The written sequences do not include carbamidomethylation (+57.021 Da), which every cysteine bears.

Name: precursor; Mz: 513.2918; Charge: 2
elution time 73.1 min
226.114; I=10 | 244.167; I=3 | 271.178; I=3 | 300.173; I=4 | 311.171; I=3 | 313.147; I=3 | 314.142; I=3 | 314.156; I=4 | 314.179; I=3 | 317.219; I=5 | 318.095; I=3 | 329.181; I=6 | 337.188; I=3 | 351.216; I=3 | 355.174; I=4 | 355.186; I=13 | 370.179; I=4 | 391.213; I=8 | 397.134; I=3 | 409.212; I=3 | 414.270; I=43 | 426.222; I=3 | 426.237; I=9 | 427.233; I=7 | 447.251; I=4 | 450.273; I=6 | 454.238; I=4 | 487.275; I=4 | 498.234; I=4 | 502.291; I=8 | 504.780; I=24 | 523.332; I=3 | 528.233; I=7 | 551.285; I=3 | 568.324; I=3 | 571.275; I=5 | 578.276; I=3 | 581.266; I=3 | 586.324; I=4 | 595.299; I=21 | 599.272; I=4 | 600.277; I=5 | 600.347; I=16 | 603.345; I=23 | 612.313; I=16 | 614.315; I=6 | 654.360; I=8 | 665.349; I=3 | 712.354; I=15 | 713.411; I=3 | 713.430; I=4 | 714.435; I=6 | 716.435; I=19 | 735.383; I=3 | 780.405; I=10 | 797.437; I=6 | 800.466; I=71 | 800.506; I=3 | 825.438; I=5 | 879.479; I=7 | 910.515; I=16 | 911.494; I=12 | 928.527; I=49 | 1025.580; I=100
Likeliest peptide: PQSLWPAVK
Estimated confidence: 0.99
Modified residues: none | Calculated mass: 1024.5706 Da | Precursor mass error: -1.5 ppm | Intensity explained: 60% | Cleavages seen: 8 of 8 | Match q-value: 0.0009 | Observed mass: 1024.569 Da | Cleavage: one end was not made by the enzyme | Stretches of unproven order: none
Fragment assignments:
226.114; I=10 ? | 244.167; I=3 ? | 271.178; I=3 ? | 300.173; I=4 int(LW) | 311.171; I=3 int(QSL-H2O) | 313.147; I=3 b3 | 314.142; I=3 ? | 314.156; I=4 ? | 314.179; I=3 ? | 317.219; I=5 y3 | 318.095; I=3 ? | 329.181; I=6 int(QSL) | 337.188; I=3 ? | 351.216; I=3 ? | 355.174; I=4 int(WPA) | 355.186; I=13 ? | 370.179; I=4 ? | 391.213; I=8 ? | 397.134; I=3 ? | 409.212; I=3 b4-NH3 | 414.270; I=43 y4 | 426.222; I=3 ? | 426.237; I=9 b4 | 427.233; I=7 ? | 447.251; I=4 ? | 450.273; I=6 ? | 454.238; I=4 ? | 487.275; I=4 ? | 498.234; I=4 ? | 502.291; I=8 ? | 504.780; I=24 p-NH3²⁺ | 523.332; I=3 ? | 528.233; I=7 ? | 551.285; I=3 ? | 568.324; I=3 ? | 571.275; I=5 ? | 578.276; I=3 ? | 581.266; I=3 ? | 586.324; I=4 ? | 595.299; I=21 ? | 599.272; I=4 ? | 600.277; I=5 ? | 600.347; I=16 y5 | 603.345; I=23 ? | 612.313; I=16 b5 | 614.315; I=6 ? | 654.360; I=8 ? | 665.349; I=3 ? | 712.354; I=15 ? | 713.411; I=3 ? | 713.430; I=4 y6 | 714.435; I=6 ? | 716.435; I=19 ? | 735.383; I=3 ? | 780.405; I=10 b7 | 797.437; I=6 ? | 800.466; I=71 y7 | 800.506; I=3 ? | 825.438; I=5 ? | 879.479; I=7 b8 | 910.515; I=16 y8-H2O | 911.494; I=12 y8-NH3 | 928.527; I=49 y8 | 1025.580; I=100 p

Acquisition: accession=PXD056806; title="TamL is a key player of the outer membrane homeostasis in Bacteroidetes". The biological material was derived from Flavobacterium johnsoniae. Experimental condition: medium: CYE medium. The protein sample was treated with trypsin for digestion. For these measurements the instrument was timsTOF Pro.